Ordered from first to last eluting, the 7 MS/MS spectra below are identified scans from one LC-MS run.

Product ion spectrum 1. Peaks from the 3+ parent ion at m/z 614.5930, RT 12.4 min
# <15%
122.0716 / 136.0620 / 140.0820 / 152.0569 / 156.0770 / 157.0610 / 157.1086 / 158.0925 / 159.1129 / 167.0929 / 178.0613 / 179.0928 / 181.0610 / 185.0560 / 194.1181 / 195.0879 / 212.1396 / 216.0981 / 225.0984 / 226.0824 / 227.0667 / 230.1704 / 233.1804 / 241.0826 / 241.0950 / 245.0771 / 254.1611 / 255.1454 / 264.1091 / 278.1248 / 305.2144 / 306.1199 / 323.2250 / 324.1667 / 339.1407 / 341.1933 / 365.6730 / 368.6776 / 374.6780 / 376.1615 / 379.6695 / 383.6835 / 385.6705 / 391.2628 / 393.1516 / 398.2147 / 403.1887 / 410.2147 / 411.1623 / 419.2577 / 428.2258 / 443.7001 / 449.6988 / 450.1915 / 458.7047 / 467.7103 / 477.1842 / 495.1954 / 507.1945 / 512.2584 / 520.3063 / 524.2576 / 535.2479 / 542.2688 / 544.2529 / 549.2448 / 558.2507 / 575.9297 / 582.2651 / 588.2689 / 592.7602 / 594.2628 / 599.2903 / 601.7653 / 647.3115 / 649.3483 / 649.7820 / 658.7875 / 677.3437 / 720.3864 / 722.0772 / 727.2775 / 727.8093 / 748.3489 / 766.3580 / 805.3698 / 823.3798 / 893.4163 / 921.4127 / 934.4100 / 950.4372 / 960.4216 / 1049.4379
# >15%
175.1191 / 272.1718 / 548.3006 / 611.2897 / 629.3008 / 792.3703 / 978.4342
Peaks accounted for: 157.1086: y1-H2O, 158.0925: y1-NH3, 167.0929: internal-GH-CO, 175.1191: y1, 195.0879: internal-GH, 225.0984: internal-HS, 227.0667: internal-ED-H2O, 245.0771: internal-ED, 254.1611: y2-H2O, 255.1454: y2-NH3, 272.1718: y2, 305.2144: tag ion, 339.1407: internal-HSN, 341.1933: y3-H3PO4, 383.6835: y7-H3PO4 2+, 391.2628: a1, 411.1623: internal-EGHS, 419.2577: b1, 428.2258: y4-H3PO4, 520.3063: a2, 542.2688: y5-H3PO4, 548.3006: b2, 549.2448: b7-H2O 2+, 558.2507: b7 2+, 592.7602: b8-H2O 2+, 601.7653: b8 2+, 629.3008: y6-H3PO4, 649.3483: a3, 649.7820: b9-H2O 2+, 658.7875: b9 2+, 677.3437: b3, 727.2775: y6, 766.3580: y7-H3PO4, 792.3703: b4, 823.3798: y8-H3PO4, 893.4163: a5, 921.4127: b5, 950.4372: a6, 960.4216: b6-H2O, 978.4342: b6
Peptide call: (+304.21)-NEEDEGHSNSS(+79.97)PR - 95%
Elemental formula: C63[13C]7H110N21[15N]2O33P
Calculated monoisotopic mass: 1840.7550 Da
Precursor error: +1.2 ppm
Intensity explained: 65%
Bond coverage: 11 of 12
Protein: Heterogeneous nuclear ribonucleoprotein D0 (Hnrnpd, Q60668)
Protein positions: 73-85

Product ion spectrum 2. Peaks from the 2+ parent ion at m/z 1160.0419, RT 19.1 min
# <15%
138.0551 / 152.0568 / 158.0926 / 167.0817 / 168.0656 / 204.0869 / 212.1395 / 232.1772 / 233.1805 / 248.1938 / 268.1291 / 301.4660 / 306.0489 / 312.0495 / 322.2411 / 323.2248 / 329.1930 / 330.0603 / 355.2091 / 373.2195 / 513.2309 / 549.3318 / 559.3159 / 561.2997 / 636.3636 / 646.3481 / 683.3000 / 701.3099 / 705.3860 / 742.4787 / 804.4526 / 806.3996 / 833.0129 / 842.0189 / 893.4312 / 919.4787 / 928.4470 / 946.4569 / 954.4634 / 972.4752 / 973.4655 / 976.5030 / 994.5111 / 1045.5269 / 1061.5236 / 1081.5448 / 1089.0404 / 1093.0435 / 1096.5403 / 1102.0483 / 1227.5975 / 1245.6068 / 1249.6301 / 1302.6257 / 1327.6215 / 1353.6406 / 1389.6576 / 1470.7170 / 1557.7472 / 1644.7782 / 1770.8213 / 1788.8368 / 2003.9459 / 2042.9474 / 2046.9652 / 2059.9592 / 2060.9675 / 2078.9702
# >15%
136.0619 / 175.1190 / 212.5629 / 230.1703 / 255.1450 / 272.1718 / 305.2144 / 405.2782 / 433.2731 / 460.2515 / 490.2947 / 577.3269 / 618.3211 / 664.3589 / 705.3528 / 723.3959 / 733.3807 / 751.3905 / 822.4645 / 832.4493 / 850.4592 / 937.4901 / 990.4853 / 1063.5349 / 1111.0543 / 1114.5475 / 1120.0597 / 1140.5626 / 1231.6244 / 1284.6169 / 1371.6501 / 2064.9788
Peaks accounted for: 158.0926: y1-NH3, 175.1190: y1, 255.1450: y2-NH3, 272.1718: y2, 305.2144: tag ion, 355.2091: y3-H2O, 373.2195: y3, 405.2782: a1, 433.2731: b1, 460.2515: y4, 490.2947: b2, 549.3318: a3, 559.3159: b3-H2O, 561.2997: y5, 577.3269: b3, 618.3211: y6, 636.3636: a4, 646.3481: b4-H2O, 664.3589: b4, 705.3528: y7, 723.3959: a5, 733.3807: b5-H2O, 751.3905: b5, 806.3996: y8, 822.4645: a6, 832.4493: b6-H2O, 850.4592: b6, 893.4312: y9, 919.4787: b7-H2O, 937.4901: b7, 972.4752: y10-H2O, 973.4655: y10-NH3, 976.5030: b8-H2O, 990.4853: y10, 994.5111: b8, 1061.5236: y11, 1063.5349: b9-H3PO4, 1111.0543: p-H3PO4 2+, 1140.5626: y12-H2O, 1227.5975: y13-H3PO4, 1231.6244: b11-H3PO4, 1284.6169: y14-H3PO4, 1371.6501: y15-H3PO4, 1470.7170: y16-H3PO4, 1557.7472: y17-H3PO4, 1644.7782: y18-H3PO4, 1788.8368: y20-H3PO4
Peptide call: (+304.21)-QGSSSVSGS(+79.97)PAPSTSGTSTPR - 98%
Elemental formula: C84[13C]7H153N26[15N]2O40P
Calculated monoisotopic mass: 2318.0712 Da
Precursor error: -0.8 ppm
Intensity explained: 69%
Bond coverage: 19 of 20
Protein: Voltage-dependent P/Q-type calcium channel subunit alpha-1A (Cacna1a, P97445)
Protein positions: 2212-2232

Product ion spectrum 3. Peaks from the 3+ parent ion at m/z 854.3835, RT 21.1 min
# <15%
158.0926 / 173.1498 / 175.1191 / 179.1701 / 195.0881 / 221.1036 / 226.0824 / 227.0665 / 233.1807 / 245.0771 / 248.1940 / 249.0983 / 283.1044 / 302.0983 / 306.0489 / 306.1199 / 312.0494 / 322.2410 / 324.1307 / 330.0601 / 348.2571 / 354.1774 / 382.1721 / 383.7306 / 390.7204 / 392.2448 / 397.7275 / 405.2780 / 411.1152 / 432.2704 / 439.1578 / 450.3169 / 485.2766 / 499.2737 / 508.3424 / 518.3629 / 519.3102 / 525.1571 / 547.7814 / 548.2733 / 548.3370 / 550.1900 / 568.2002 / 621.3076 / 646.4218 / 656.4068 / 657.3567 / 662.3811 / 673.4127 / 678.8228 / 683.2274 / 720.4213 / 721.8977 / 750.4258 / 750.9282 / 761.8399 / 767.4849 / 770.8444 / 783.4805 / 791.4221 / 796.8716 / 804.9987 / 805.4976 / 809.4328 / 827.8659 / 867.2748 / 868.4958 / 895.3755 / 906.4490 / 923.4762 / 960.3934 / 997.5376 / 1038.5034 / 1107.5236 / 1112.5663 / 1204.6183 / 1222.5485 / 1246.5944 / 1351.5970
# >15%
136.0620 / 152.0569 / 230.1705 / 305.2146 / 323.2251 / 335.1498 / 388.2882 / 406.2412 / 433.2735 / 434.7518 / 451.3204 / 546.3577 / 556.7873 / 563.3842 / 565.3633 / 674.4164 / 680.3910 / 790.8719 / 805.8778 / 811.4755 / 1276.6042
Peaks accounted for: 195.0881: internal-HG, 227.0665: internal-ED-H2O, 245.0771: internal-ED, 302.0983: internal-GED, 305.2146: tag ion, 306.1199: internal-HGE-H2O, 324.1307: internal-HGE, 397.7275: b4-NH3 2+, 405.2780: a1, 406.2412: b4 2+, 433.2735: b1, 434.7518: b5 2+, 439.1578: internal-HGED, 451.3204: y1, 499.2737: b6 2+, 518.3629: a2, 546.3577: b2, 547.7814: b7-H2O 2+, 548.2733: b7-NH3 2+, 548.3370: y2-NH3, 556.7873: b7 2+, 565.3633: y2, 621.3076: b8 2+, 646.4218: a3, 656.4068: b3-H2O, 662.3811: y3-H2O, 674.4164: b3, 678.8228: b9 2+, 680.3910: y3, 770.8444: b11-H3PO4 2+, 783.4805: a4, 791.4221: y4-H2O, 809.4328: y4, 811.4755: b4, 827.8659: b12-H3PO4 2+, 868.4958: b5, 895.3755: y13-H3PO4 2+, 906.4490: y5-NH3, 923.4762: y5, 997.5376: b6, 1038.5034: y6, 1107.5236: y7-H3PO4, 1112.5663: b7, 1222.5485: y8-H3PO4, 1351.5970: y9-H3PO4
Peptide call: (+304.21)-QLQHGEDEDS(+79.97)DNEDNK(+304.21) - 99%
Elemental formula: C88[13C]14H160N25[15N]4O45P
Calculated monoisotopic mass: 2560.1212 Da
Precursor error: +2.9 ppm
Intensity explained: 61%
Bond coverage: 15 of 15
Protein: Myb-binding protein 1A (Mybbp1a, Q7TPV4)
Protein positions: 713-728

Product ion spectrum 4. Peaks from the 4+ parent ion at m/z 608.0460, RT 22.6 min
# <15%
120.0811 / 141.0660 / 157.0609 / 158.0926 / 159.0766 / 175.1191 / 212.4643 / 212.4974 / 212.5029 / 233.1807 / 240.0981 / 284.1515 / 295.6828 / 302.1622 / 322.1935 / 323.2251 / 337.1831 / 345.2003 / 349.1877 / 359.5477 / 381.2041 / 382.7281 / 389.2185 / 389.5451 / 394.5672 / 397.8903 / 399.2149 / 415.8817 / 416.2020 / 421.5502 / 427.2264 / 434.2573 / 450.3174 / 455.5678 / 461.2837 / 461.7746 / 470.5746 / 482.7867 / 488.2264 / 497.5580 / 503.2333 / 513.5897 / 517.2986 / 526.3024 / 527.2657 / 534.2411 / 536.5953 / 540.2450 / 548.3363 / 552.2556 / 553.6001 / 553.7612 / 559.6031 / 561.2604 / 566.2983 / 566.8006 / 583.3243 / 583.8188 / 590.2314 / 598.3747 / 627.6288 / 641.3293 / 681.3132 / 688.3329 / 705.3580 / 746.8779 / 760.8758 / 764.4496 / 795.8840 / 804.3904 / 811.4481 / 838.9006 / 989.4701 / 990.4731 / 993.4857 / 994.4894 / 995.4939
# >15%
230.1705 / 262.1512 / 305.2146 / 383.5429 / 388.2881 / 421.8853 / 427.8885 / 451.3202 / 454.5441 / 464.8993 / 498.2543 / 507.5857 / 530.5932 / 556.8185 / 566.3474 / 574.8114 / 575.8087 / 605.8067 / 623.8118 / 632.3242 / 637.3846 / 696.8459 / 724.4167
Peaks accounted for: 120.0811: immonium F, 295.6828: b2 2+, 305.2146: tag ion, 322.1935: b5 3+, 416.2020: b7 3+, 434.2573: b1, 451.3202: y1, 454.5441: b8 3+, 482.7867: b5 2+, 497.5580: b9 3+, 517.2986: b6-H3PO4 2+, 540.2450: b10 3+, 548.3363: y2-H2O, 566.3474: y2, 574.8114: b7-H3PO4 2+, 632.3242: b8-H3PO4 2+, 637.3846: y3, 681.3132: b8 2+, 696.8459: b9-H3PO4 2+, 724.4167: y4, 760.8758: b10-H3PO4 2+, 804.3904: b11-H3PO4 2+, 811.4481: y5
Peptide call: (+304.21)-ERFARS(+79.97)DDEQSSADK(+304.21) - 99%
Elemental formula: C85[13C]14H160N25[15N]4O39P
Calculated monoisotopic mass: 2428.1517 Da
Precursor error: +1.3 ppm
Intensity explained: 39%
Bond coverage: 11 of 14
Protein: Aryl hydrocarbon receptor nuclear translocator (Arnt, P53762)
Protein positions: 72-86

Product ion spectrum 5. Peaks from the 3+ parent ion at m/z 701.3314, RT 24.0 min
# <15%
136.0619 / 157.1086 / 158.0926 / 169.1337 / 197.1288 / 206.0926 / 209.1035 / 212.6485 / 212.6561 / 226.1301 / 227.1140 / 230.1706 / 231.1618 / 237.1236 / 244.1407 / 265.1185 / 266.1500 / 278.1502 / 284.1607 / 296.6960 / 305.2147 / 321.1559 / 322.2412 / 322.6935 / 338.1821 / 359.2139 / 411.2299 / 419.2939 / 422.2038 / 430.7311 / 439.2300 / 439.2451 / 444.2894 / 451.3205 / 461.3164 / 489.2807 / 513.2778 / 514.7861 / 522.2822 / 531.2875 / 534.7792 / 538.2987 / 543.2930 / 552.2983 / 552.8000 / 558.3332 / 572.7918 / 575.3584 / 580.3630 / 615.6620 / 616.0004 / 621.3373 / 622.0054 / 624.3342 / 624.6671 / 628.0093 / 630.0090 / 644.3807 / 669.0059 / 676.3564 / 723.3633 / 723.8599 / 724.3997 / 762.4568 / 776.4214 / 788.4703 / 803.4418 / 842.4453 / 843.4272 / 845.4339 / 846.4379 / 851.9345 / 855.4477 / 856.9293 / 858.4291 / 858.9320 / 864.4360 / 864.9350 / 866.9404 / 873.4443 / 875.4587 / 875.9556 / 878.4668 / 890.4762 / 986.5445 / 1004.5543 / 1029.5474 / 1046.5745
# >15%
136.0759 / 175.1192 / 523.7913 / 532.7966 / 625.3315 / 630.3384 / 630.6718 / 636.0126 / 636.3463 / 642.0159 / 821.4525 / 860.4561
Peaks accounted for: 136.0759: immonium Y, 157.1086: y1-H2O, 158.0926: y1-NH3, 175.1192: y1, 231.1618: b1 2+, 266.1500: internal-PVS-H2O, 284.1607: internal-PVS, 305.2147: tag ion, 321.1559: y2-NH3, 322.6935: b3-H3PO4 2+, 338.1821: y2, 411.2299: y7 2+, 422.2038: b4 2+, 430.7311: b5-H3PO4 2+, 439.2300: y3, 461.3164: b1, 489.2807: y8 2+, 523.7913: y9-H3PO4 2+, 538.2987: y4, 558.3332: b2-NH3, 575.3584: b2, 625.3315: y5, 644.3807: b3-H3PO4, 724.3997: y6, 803.4418: y7-H2O, 821.4525: y7, 860.4561: b5-H3PO4, 1046.5745: y9-H3PO4
Peptide call: (+304.21)-RNS(+79.97)TDS(+79.97)RPVSVTYR - 90%; (+304.21)-RNST(+79.97)DS(+79.97)RPVSVTYR - 5%
Elemental formula: C75[13C]7H139N25[15N]2O33P2
Calculated monoisotopic mass: 2100.9679 Da
Precursor error: +2.1 ppm
Intensity explained: 33%
Bond coverage: 11 of 13
Protein: WD repeat-containing protein 20 (Wdr20, Q3UWE6)
Protein positions: 355-368

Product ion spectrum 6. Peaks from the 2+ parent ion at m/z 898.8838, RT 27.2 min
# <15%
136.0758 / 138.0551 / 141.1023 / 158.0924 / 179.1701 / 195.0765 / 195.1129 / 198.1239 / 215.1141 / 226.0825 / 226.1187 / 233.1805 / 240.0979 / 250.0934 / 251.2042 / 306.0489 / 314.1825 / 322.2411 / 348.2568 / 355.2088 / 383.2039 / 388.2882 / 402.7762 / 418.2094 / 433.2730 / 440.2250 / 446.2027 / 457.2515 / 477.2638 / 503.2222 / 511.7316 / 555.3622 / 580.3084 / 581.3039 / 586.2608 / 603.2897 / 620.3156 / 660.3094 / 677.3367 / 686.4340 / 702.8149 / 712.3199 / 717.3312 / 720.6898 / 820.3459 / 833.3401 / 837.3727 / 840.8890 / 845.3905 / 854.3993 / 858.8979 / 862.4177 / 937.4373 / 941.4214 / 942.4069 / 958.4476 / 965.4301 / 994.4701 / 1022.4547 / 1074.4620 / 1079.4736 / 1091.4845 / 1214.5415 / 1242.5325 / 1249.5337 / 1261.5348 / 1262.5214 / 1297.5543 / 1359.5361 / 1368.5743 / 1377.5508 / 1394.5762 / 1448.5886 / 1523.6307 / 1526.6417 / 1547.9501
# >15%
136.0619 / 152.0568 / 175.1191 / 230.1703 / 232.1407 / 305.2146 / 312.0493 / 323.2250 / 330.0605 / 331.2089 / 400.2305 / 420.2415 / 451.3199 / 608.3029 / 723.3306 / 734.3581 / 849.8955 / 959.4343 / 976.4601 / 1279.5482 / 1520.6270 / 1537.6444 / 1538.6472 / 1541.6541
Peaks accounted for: 136.0758: immonium Y, 158.0924: y1-NH3, 175.1191: y1, 215.1141: y2-NH3, 232.1407: y2, 305.2146: tag ion, 314.1825: y3-NH3, 331.2089: y3, 400.2305: y4-H3PO4, 420.2415: b1, 457.2515: y5-H3PO4, 477.2638: b2, 580.3084: a3, 608.3029: b3, 620.3156: y6-H3PO4, 677.3367: y7-H3PO4, 723.3306: b4, 734.3581: y8-H3PO4, 820.3459: b5-NH3, 837.3727: b5, 849.8955: p-H3PO4 2+, 862.4177: y9-H3PO4, 937.4373: a6, 965.4301: b6, 976.4601: y10-H3PO4, 1022.4547: b7, 1079.4736: b8, 1091.4845: y11-H3PO4, 1214.5415: a9, 1242.5325: b9, 1279.5482: y13-H3PO4, 1368.5743: b11-H3PO4
Peptide call: (+304.21)-DGMDNQGGYGS(+79.97)VGR - 99%
Elemental formula: C63[13C]7H111N20[15N]2O29PS
Calculated monoisotopic mass: 1795.7521 Da
Precursor error: +0.5 ppm
Intensity explained: 49%
Bond coverage: 12 of 13
Protein: Heterogeneous nuclear ribonucleoprotein H3 (Hnrnph3, D3Z3N4)
Protein positions: 288-301

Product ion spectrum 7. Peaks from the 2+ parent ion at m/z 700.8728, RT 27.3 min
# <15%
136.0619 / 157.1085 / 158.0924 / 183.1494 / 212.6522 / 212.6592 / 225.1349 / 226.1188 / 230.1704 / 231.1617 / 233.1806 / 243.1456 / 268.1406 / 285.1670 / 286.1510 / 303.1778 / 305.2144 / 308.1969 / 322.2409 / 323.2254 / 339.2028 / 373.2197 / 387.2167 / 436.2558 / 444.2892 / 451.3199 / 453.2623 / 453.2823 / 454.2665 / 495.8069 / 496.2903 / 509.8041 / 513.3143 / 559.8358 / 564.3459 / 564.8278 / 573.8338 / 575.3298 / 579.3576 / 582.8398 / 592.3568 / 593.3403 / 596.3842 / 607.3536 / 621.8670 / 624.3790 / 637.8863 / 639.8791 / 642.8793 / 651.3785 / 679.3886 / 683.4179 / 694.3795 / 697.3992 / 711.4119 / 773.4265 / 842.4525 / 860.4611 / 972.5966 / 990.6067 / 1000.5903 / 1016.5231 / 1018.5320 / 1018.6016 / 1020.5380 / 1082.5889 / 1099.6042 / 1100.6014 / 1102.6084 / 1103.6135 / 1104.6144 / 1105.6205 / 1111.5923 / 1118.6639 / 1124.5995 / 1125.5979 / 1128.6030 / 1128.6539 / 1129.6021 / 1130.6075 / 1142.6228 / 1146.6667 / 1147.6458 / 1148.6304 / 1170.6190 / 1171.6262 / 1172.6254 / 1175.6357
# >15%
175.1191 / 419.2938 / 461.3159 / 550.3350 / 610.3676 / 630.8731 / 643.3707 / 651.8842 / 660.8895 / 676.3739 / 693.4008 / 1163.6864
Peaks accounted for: 157.1085: y1-H2O, 158.0924: y1-NH3, 175.1191: y1, 285.1670: y2-H2O, 286.1510: y2-NH3, 303.1778: y2, 305.2144: tag ion, 308.1969: internal-PPI, 339.2028: internal-PIQ, 436.2558: internal-PPIQ, 461.3159: b1, 496.2903: y4-NH3, 513.3143: y4, 564.8278: b7-H3PO4 2+, 593.3403: y5-NH3, 596.3842: a2, 607.3536: b2-NH3, 610.3676: y5, 624.3790: b2, 651.8842: p-H3PO4 2+, 679.3886: y6-H3PO4, 693.4008: b3-H3PO4, 842.4525: y7-H3PO4, 1000.5903: b6-H3PO4, 1128.6539: b7-H3PO4
Peptide call: (+304.21)-RYS(+79.97)PPIQR - 99%
Elemental formula: C53[13C]7H99N16[15N]2O18P
Calculated monoisotopic mass: 1399.7298 Da
Precursor error: +0.9 ppm
Intensity explained: 45%
Bond coverage: 6 of 7
Protein: Serine/arginine repetitive matrix protein 1 (Srrm1, Q52KI8)
Protein positions: 614-621

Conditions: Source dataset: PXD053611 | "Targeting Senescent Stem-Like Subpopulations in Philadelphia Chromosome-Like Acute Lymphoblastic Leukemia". Sample species: Mus musculus. Conditions of this sample: run type: fraction series; material: leukemia cells from xenograft; health: CRLF2-rearranged Ph-like B-cell acute lymphoblastic leukemia; treatment: ruxolitinib in vivo; extract: TiO2 phosphopeptide enrichment; mixed channels: ruxolitinib 0, 3, 7, 28, 56 days in two xenograft models; fraction: 11. The proteins were cleaved with trypsin. Instrument: Q Exactive HF; fragmentation: HCD.